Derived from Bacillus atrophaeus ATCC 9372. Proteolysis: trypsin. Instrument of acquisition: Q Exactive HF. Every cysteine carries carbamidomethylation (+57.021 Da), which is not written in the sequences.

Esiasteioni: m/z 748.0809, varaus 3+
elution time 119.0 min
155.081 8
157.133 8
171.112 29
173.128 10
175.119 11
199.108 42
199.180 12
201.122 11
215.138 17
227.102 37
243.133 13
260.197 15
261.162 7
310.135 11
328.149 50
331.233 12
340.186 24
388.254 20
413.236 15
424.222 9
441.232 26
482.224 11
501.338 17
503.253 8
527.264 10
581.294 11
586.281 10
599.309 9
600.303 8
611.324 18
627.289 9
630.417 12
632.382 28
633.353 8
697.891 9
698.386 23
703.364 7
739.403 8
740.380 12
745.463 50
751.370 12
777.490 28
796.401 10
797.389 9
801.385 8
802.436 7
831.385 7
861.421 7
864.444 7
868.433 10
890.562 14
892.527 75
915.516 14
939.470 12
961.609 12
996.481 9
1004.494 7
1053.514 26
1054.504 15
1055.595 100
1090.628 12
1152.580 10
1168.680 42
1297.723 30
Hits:
- SMTGHLLGAAGGVEAIFSVLAIK (prob. 99%)
Intensity explained: 18%; Bonds covered: 14 of 22; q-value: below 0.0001; Neutral mass: 2241.221 Da; Residues the ladder does not order: S1-L6, S18-L20, I22-K23
Assigned peaks: [(260.20, "y2"), (331.23, "y3"), (527.26, "b12^2"), (627.29, "b6"), (630.42, "y6"), (740.38, "b7"), (777.49, "y7"), (797.39, "b8"), (868.43, "b9"), (890.56, "y8"), (939.47, "b10"), (961.61, "y9"), (996.48, "b11"), (1053.51, "b12"), (1152.58, "b13")]
Likely co-fragmented peptide: TPELYFIMLGAIK (2+, m/z 748.42): b2 199.11, b3 328.15, y4 388.25, b4 441.23, y5 501.34, y6 632.38, y7 745.46, b6 751.37, b7 864.44, y8 892.53, y9 1055.60, y10 1168.68, y11 1297.72